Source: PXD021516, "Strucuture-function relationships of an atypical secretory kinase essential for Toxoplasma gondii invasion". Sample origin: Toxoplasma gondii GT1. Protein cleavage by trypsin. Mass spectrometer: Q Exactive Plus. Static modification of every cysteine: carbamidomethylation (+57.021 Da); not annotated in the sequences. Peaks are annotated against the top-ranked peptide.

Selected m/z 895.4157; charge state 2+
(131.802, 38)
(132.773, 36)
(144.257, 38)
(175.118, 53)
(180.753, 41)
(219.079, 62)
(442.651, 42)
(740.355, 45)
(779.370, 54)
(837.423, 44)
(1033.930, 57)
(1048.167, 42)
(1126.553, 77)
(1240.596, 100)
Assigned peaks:
175.118,y_1 +R
779.370,y_6
1126.553,y_9 +SFI
1240.596,y_10 +N
219.079,b_2 +SM
ID: SMSIMNSFINDIFDR
P(correct): 0.90
Calculated monoisotopic mass: 1788.8175 Da
Explained intensity: 47%
Bond coverage: 5 of 14
Source protein: Histone H2B (TGGT1_209910, A0A125YMF4)
Protein positions: 55-69
Observed mass: 1788.817 Da